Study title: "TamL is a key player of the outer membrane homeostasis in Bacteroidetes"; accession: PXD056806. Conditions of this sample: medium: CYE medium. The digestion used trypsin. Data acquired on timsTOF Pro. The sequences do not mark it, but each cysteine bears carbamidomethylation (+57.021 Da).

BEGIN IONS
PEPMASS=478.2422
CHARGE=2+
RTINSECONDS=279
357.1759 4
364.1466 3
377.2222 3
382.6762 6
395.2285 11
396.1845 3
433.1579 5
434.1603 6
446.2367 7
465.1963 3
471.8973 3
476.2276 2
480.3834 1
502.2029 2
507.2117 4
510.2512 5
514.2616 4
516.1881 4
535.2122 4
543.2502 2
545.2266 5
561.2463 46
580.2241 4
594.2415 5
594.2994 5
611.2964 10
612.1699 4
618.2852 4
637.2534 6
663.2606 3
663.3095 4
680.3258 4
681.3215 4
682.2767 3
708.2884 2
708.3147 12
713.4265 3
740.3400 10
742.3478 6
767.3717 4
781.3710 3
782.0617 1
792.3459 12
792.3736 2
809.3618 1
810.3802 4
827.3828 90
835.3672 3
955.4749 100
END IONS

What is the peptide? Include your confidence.
KSETDFTK
Certainty: 99%

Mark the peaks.
561.2463 [b5]; 708.3147 [b6]; 395.2285 [y3]; 740.3400 [y6]; 611.2964 [y5]; 510.2512 [y4]; 364.1466 [internal-TDF]; 465.1963 [internal-TDFT]; 781.3710 [a7]; 809.3618 [b7]

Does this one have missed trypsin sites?
1; cleavage was missed after K1.

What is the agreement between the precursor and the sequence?
The calculated m/z comes out at 478.2402, for an error of +4.2 ppm.